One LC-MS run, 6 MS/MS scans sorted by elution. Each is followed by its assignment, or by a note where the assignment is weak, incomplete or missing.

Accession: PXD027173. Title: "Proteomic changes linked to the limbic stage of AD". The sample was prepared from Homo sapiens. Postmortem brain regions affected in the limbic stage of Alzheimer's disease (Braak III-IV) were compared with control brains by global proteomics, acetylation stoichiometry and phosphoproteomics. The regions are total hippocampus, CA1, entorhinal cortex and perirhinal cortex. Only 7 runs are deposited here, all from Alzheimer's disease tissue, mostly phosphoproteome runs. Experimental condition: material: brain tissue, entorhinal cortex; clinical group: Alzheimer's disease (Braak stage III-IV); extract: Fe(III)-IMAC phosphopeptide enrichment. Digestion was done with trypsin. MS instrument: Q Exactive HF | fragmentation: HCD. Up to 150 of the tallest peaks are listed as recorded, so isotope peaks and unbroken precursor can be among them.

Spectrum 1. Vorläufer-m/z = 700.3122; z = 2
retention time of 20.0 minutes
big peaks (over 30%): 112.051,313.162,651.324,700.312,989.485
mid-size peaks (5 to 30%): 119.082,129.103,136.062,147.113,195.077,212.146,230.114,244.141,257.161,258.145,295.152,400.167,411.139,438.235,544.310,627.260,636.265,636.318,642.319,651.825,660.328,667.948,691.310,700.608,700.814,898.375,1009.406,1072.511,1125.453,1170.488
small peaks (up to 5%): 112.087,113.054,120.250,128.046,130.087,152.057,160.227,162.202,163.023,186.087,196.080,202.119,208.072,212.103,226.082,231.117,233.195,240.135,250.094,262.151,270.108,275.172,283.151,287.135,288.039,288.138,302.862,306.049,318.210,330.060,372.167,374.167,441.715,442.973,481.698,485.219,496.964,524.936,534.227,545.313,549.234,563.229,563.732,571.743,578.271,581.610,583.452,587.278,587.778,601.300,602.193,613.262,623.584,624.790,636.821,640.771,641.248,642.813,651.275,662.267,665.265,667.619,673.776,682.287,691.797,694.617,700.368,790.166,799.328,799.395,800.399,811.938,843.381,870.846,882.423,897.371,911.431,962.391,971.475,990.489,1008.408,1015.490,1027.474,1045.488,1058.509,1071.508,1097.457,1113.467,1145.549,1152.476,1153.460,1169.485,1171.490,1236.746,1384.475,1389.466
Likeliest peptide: RSS[+79.9663]PPGHYYQK 99%
Mass error: +1.2 ppm; Matched intensity: 45%; Species: Homo sapiens; Observed mass: 1398.610 Da
Explained peaks: [(112.087, "imm R-NH3"), (129.103, "y1-H2O"), (130.087, "y1-NH3"), (147.113, "y1"), (244.141, "b2"), (257.161, "y2-H2O"), (258.145, "y2-NH3"), (275.172, "y2"), (313.162, "b3-H3PO4"), (400.167, "b7++"), (411.139, "b3"), (438.235, "y3"), (481.698, "b8++"), (563.229, "b9++"), (563.732, "b9++ 13C"), (578.271, "b10-H3PO4++"), (601.300, "y4"), (613.262, "y10-H2O++"), (627.260, "b10++"), (651.324, "precursor-H3PO4++"), (651.825, "precursor-H3PO4++ 13C"), (662.267, "b6"), (691.310, "precursor-H2O++"), (691.797, "precursor-NH3++"), (700.312, "precursor++"), (700.814, "precursor++ 13C"), (799.328, "b7"), (962.391, "b8"), (989.485, "y8"), (990.489, "y8 13C"), (1027.474, "b9-H3PO4"), (1058.509, "y9-H3PO4"), (1097.457, "a9"), (1125.453, "b9"), (1145.549, "y10-H3PO4")]

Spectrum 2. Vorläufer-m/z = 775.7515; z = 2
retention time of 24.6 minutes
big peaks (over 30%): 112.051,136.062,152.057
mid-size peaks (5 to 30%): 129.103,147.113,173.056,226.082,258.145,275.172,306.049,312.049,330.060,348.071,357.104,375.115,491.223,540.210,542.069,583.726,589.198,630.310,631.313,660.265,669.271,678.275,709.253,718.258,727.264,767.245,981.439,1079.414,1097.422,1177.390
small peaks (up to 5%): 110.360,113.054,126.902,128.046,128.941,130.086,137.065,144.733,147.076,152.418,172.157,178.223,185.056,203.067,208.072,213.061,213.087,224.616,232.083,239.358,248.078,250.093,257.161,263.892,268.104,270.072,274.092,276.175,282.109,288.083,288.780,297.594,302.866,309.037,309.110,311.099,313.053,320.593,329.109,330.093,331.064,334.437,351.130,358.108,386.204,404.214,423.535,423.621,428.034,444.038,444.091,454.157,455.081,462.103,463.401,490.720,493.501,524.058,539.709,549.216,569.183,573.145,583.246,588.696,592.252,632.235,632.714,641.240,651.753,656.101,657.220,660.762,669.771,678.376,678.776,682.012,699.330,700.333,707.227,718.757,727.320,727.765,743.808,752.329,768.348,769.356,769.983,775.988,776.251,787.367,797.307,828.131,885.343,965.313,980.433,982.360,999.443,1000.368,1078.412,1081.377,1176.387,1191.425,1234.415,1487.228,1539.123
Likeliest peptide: GDDSPDS[+79.9663]S[+79.9663]PEEQK 99%
Mass error: +1.7 ppm; Matched intensity: 18%; Species: Homo sapiens; Observed mass: 1549.488 Da
Explained peaks: [(129.103, "y1-H2O"), (130.086, "y1-NH3"), (147.113, "y1"), (173.056, "b2"), (257.161, "y2-H2O"), (258.145, "y2-NH3"), (270.072, "b3-H2O"), (275.172, "y2"), (276.175, "y2 13C"), (288.083, "b3"), (357.104, "b4-H2O"), (358.108, "b4-H2O 13C"), (375.115, "b4"), (386.204, "y3-H2O"), (404.214, "y3"), (454.157, "b5-H2O"), (539.709, "y9-H3PO4++"), (569.183, "b6-H2O"), (588.696, "y9++"), (630.310, "y5"), (631.313, "y5 13C"), (699.330, "y6-H3PO4"), (797.307, "y6"), (1078.412, "y9-H3PO4"), (1176.387, "y9")]

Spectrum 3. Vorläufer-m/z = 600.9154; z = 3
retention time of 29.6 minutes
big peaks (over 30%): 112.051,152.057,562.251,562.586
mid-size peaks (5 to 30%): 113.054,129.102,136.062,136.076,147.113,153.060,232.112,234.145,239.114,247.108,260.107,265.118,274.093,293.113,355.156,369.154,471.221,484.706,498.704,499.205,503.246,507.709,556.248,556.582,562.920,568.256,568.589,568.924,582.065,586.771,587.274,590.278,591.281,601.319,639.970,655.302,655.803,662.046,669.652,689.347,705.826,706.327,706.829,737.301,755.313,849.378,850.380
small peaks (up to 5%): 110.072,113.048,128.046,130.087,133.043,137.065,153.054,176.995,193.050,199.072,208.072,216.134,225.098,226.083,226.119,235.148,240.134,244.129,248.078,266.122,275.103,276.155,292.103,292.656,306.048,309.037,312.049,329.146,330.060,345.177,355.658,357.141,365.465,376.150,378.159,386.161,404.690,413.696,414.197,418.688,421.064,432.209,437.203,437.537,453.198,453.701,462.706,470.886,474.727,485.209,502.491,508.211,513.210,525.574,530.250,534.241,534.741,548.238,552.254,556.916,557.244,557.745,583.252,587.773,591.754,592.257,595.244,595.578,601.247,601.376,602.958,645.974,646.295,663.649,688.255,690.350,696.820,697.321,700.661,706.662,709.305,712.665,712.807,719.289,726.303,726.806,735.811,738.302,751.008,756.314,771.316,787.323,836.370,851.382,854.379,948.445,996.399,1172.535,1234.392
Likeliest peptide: EYTHSHVC[+57.0215]VSAS[+79.9663]ESK 65%; alternatively EYTHSHVC[+57.0215]VS[+79.9663]ASESK 35%
Species: Homo sapiens; Observed mass: 1799.724 Da
Explained peaks (first sequence): [(110.072, "imm H"), (129.102, "y1-H2O"), (130.087, "y1-NH3"), (133.043, "imm C(cam)"), (136.076, "imm Y"), (147.113, "y1"), (216.134, "y2-H2O"), (234.145, "y2"), (235.148, "y2 13C"), (265.118, "a2"), (266.122, "a2 13C"), (275.103, "b2-H2O"), (293.113, "b2"), (345.177, "y3-H2O"), (369.154, "b6-H2O++"), (376.150, "b3-H2O"), (378.159, "b6++"), (418.688, "b7-H2O++"), (432.209, "y4-H3PO4"), (474.727, "y9-H3PO4++"), (498.704, "b8-H2O++"), (499.205, "b8-H2O++ 13C"), (503.246, "y5-H3PO4"), (507.709, "b8++"), (508.211, "b8++ 13C"), (513.210, "b4-H2O"), (548.238, "b9-H2O++"), (568.256, "precursor-H3PO4+++"), (568.589, "precursor-H3PO4+++ 13C"), (568.924, "precursor-H3PO4+++ 13C2"), (586.771, "y11-H3PO4++"), (587.274, "y11-H3PO4++ 13C"), (587.773, "y11-H3PO4++ 13C2"), (590.278, "y6-H3PO4"), (591.281, "y6-H3PO4 13C"), (591.754, "b10-H2O++"), (592.257, "b10-H2O++ 13C"), (595.244, "precursor-NH3+++"), (595.578, "precursor-NH3+++ 13C"), (655.302, "y12-H3PO4++"), (655.803, "y12-H3PO4++ 13C"), (688.255, "y6"), (689.347, "y7-H3PO4"), (690.350, "y7-H3PO4 13C"), (705.826, "y13-H3PO4++"), (706.327, "y13-H3PO4++ 13C"), (706.829, "y13-H3PO4++ 13C2"), (737.301, "b6-H2O"), (738.302, "b6-H2O 13C"), (755.313, "b6"), (756.314, "b6 13C"), (787.323, "y7"), (836.370, "b7-H2O"), (849.378, "y8-H3PO4"), (850.380, "y8-H3PO4 13C"), (851.382, "y8-H3PO4 13C2"), (854.379, "b7"), (948.445, "y9-H3PO4"), (996.399, "b8-H2O"), (1172.535, "y11-H3PO4")]

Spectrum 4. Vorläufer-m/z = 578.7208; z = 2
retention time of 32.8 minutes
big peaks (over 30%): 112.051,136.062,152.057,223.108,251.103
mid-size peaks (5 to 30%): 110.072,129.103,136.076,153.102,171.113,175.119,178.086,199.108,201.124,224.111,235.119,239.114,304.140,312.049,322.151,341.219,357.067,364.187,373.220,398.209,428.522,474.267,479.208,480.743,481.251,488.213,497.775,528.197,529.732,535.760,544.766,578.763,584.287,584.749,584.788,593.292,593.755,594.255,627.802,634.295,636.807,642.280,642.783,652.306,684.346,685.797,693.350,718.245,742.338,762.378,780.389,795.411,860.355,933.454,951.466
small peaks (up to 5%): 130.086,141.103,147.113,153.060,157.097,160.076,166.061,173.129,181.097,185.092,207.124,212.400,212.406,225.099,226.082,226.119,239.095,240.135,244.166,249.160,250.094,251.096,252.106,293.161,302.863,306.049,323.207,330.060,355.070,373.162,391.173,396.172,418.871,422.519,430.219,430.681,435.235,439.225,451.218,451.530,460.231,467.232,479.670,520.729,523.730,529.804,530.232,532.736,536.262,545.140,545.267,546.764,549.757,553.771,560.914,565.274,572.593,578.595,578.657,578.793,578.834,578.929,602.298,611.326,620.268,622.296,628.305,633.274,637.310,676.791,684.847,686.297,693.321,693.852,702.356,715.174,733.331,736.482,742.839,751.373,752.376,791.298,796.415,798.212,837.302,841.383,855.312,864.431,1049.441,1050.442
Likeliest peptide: TPPS[+79.9663]S[+79.9663]GEPPK 80%; alternatively T[+79.9663]PPS[+79.9663]SGEPPK 5%
Species: Homo sapiens; Observed mass: 1155.427 Da
Explained peaks (first sequence): [(129.103, "y1-H2O"), (130.086, "y1-NH3"), (147.113, "y1"), (171.113, "a2"), (181.097, "b2-H2O"), (199.108, "b2"), (244.166, "y2"), (323.207, "y3-H2O"), (341.219, "y3"), (430.681, "y8-H3PO4++"), (479.208, "y9-H3PO4++"), (479.670, "y8++"), (528.197, "y9++"), (529.732, "precursor-H3PO4++"), (530.232, "precursor-H3PO4++ 13C"), (718.245, "b7-H3PO4"), (798.212, "b7-H2O"), (860.355, "y8-H3PO4")]

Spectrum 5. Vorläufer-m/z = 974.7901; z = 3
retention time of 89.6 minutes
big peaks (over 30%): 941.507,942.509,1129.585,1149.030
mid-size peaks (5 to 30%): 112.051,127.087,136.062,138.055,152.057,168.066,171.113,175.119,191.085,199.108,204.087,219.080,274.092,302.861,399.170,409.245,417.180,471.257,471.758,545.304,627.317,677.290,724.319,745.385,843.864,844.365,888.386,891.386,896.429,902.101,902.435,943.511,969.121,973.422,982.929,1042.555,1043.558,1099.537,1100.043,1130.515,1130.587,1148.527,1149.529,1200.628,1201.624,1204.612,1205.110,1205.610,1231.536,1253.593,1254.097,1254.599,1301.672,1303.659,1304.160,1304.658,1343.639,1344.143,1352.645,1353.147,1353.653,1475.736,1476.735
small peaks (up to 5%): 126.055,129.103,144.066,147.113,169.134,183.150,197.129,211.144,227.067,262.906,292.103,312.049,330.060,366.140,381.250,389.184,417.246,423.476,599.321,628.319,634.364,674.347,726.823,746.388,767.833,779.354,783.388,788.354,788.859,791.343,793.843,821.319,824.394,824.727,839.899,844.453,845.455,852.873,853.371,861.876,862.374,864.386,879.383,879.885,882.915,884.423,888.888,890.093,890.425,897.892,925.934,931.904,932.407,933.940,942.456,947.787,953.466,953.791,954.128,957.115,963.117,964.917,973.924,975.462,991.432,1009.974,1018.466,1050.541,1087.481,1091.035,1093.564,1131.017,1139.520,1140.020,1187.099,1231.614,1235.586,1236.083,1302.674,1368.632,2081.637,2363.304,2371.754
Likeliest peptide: M[+15.9949]APTPIPTRSPS[+79.9663]DSSTASTPVAEQIER 75%; alternatively M[+15.9949]APTPIPTRS[+79.9663]PSDSSTASTPVAEQIER 15%; alternatively M[+15.9949]APTPIPT[+79.9663]RSPSDSSTASTPVAEQIER 5%
Species: Homo sapiens; Observed mass: 2921.348 Da
Explained peaks (first sequence): [(169.134, "int. PV-CO"), (171.113, "int. VA"), (175.119, "y1"), (183.150, "int. PI-CO"), (191.085, "a2"), (197.129, "int. PV"), (199.108, "int. PT"), (211.144, "int. PI"), (219.080, "b2"), (389.184, "a4"), (399.170, "b4-H2O"), (409.245, "int. PTPI"), (417.180, "b4"), (417.246, "y3"), (471.257, "y8++"), (471.758, "y8++ 13C"), (545.304, "y4"), (599.321, "a6"), (627.317, "b6"), (628.319, "b6 13C"), (674.347, "y5"), (724.319, "b13++"), (745.385, "y6"), (746.388, "y6 13C"), (767.833, "b14++"), (844.453, "y7"), (845.455, "y7 13C"), (852.873, "b16-H2O++"), (853.371, "b16-H2O++ 13C"), (861.876, "b16++"), (862.374, "b16++ 13C"), (879.383, "y16++"), (879.885, "y16++ 13C"), (888.386, "b17-H2O++"), (888.888, "b17-H2O++ 13C"), (902.101, "y25+++"), (902.435, "y25+++ 13C"), (931.904, "b18-H2O++"), (932.407, "b18-H2O++ 13C"), (941.507, "y8"), (942.509, "y8 13C"), (943.511, "y8 13C2"), (969.121, "precursor-NH3+++"), (991.432, "b19++"), (1042.555, "y9"), (1043.558, "y9 13C"), (1050.541, "b10-H2O"), (1099.537, "y21-H3PO4++"), (1100.043, "y21-H3PO4++ 13C"), (1129.585, "y10"), (1130.587, "y10 13C"), (1139.520, "y21-H2O++"), (1140.020, "y21-H2O++ 13C"), (1148.527, "y21++"), (1149.030, "y21++ 13C"), (1149.529, "y21++ 13C2"), (1200.628, "y11"), (1201.624, "y11 13C"), (1204.612, "y23-H3PO4++"), (1205.110, "y23-H3PO4++ 13C"), (1205.610, "y23-H3PO4++ 13C2"), (1253.593, "y23++"), (1301.672, "y12"), (1302.674, "y12 13C"), (1303.659, "y25-H3PO4++"), (1304.160, "y25-H3PO4++ 13C"), (1304.658, "y25-H3PO4++ 13C2"), (1343.639, "y25-H2O++"), (1344.143, "y25-H2O++ 13C"), (1352.645, "y25++"), (1353.147, "y25++ 13C"), (1353.653, "y25++ 13C2"), (1475.736, "y14"), (1476.735, "y14 13C")]

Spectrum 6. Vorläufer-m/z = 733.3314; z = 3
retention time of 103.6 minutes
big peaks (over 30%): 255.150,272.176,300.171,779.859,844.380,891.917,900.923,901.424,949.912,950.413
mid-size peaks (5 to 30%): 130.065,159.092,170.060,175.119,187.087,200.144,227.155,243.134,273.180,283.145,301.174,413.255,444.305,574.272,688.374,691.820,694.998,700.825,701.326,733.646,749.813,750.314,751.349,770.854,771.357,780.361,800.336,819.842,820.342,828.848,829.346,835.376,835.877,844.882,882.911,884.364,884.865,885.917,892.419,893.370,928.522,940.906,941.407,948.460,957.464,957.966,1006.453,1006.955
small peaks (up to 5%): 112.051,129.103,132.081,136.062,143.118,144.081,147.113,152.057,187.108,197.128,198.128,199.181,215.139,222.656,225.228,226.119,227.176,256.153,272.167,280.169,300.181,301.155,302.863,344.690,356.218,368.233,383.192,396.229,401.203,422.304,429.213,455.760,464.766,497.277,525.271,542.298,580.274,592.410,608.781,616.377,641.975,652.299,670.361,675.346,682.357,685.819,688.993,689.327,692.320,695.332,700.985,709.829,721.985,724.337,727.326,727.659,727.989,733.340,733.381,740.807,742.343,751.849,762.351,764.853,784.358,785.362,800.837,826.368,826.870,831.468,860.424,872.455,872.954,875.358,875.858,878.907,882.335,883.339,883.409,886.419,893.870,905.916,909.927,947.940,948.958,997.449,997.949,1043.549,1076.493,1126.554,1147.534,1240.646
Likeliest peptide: WLLEGTPSS[+79.9663]ASEGDEDLRR 90%; alternatively WLLEGTPS[+79.9663]SASEGDEDLRR 5%
Mass error: +1.6 ppm; Matched intensity: 67%; Species: Homo sapiens; Observed mass: 2196.972 Da
Explained peaks (first sequence): [(159.092, "imm W"), (175.119, "y1"), (199.181, "int. LL-CO"), (215.139, "int. LE-CO"), (222.656, "y3++"), (227.176, "int. LL"), (243.134, "int. LE"), (272.176, "a2"), (273.180, "a2 13C"), (280.169, "y4++"), (300.171, "b2"), (301.174, "b2 13C"), (344.690, "y5++"), (356.218, "int. LLE"), (401.203, "int. LEGT"), (413.255, "b3"), (444.305, "y3"), (542.298, "b4"), (574.272, "y10++"), (608.781, "y11-H3PO4++"), (652.299, "y12-H3PO4++"), (670.361, "y5-H2O"), (682.357, "b6-H2O"), (688.374, "y5"), (700.825, "y13-H3PO4++"), (701.326, "y13-H3PO4++ 13C"), (727.326, "precursor-H2O+++"), (727.659, "precursor-H2O+++ 13C"), (727.989, "precursor-H2O+++ 13C2"), (740.807, "y13-H2O++"), (749.813, "y13++"), (750.314, "y13++ 13C"), (751.349, "y14-H3PO4++"), (751.849, "y14-H3PO4++ 13C"), (779.859, "y15-H3PO4++"), (780.361, "y15-H3PO4++ 13C"), (800.336, "y14++"), (800.837, "y14++ 13C"), (819.842, "y15-H2O++"), (820.342, "y15-H2O++ 13C"), (828.848, "y15++"), (829.346, "y15++ 13C"), (844.380, "y16-H3PO4++"), (844.882, "y16-H3PO4++ 13C"), (860.424, "y7"), (884.364, "y16-H2O++"), (884.865, "y16-H2O++ 13C"), (893.370, "y16++"), (893.870, "y16++ 13C"), (900.923, "y17-H3PO4++"), (901.424, "y17-H3PO4++ 13C"), (940.906, "y17-H2O++"), (941.407, "y17-H2O++ 13C"), (949.912, "y17++"), (950.413, "y17++ 13C"), (957.464, "y18-H3PO4++"), (957.966, "y18-H3PO4++ 13C"), (997.449, "y18-H2O++"), (997.949, "y18-H2O++ 13C"), (1006.453, "y18++"), (1006.955, "y18++ 13C"), (1076.493, "y9"), (1147.534, "y10")]